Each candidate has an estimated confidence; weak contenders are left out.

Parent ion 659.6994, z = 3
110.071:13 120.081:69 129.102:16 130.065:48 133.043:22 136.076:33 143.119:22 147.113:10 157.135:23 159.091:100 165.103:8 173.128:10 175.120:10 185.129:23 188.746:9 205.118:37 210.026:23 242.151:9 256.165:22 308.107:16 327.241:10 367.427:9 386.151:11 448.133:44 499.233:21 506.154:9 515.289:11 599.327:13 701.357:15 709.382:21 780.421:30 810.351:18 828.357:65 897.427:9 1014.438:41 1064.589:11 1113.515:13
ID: LAAVLGAGIM[Oxidation]GGGIAYQSALK
Probability: 0.90
Other possibilities: none found
Chemical formula: C88H149N23O26S; Calculated mass: 1976.0765 Da; Precursor error: -0.1 ppm; Matched intensity: 22%; Cleavages seen: 6 of 20; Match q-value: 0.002; Order not shown by the fragments: L1-A2, V4-M10, G11-I14, Y16-L20
Ions assigned:
- 129.10: y1-H2O
- 136.08: immonium Y
- 147.11: y1
- 157.14: a2
- 185.13: b2
- 256.17: b3
- 709.38: y6
- 780.42: y7
- 1064.59: y11

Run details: Proteins were subjected to digestion with trypsin. Run on Orbitrap Fusion. Processing: isotope clusters collapsed and converted to charge 1; other peaks left as measured.